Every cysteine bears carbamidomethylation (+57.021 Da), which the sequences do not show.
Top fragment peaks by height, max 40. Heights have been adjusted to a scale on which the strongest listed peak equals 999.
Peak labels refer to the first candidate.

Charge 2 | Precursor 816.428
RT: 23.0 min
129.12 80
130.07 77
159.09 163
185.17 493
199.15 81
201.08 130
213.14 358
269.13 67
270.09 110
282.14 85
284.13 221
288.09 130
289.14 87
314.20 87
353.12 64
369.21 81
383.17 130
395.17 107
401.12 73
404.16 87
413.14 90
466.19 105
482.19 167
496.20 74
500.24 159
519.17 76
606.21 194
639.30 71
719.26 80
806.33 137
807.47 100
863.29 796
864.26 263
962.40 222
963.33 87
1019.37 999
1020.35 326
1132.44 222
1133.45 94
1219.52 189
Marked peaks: 289.14 is y3 +AAK | 404.16 is y4 +D | 519.17 is y5 +D | 606.21 is y6 +S | 719.26 is y7 +L | 806.33 is y8 +S | 863.29 is y9 +G | 962.40 is y10 +V | 1019.37 is y11 +G | 1132.44 is y12 +I | 1219.52 is y13 +S | 213.14 is b2 +VI | 284.13 is b3 +A | 413.14 is b4 +E | 500.24 is b5 +S | 129.12 is y1-H2O | 201.08 is y2-NH3 | 395.17 is b4-H2O | 482.19 is b5-H2O | 185.17 is a2 | 864.26 is y9 isotope | 963.33 is y10 isotope | 1020.35 is y11 isotope | 1133.45 is y12 isotope
Peptide: VIAESIGVGSLSDDAAK
Conf.: very high
Other candidates: none
Modifications: none
Theoretical neutral mass: 1630.8414 Da
Cleavages seen: 13 of 16
From protein: Transcription initiation factor TFIID subunit 6 (Taf6, P49847)
Protein positions: 28-44
Observed mass: 1630.841 Da
Order not fixed by the main ion series: V1-I2, A15-K17

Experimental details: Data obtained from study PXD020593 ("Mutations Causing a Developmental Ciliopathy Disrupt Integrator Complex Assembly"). Organisms in this study: Drosophila melanogaster and Homo sapiens. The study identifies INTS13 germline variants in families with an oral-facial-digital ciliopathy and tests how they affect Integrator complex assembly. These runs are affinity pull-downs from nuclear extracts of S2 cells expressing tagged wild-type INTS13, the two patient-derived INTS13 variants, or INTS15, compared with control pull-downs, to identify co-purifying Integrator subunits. Sample details: strain: S2. Digest: trypsin. The experiment used Orbitrap Fusion as its mass spectrometer. Low-resolution MS/MS; allow 0.5 m/z on fragment masses.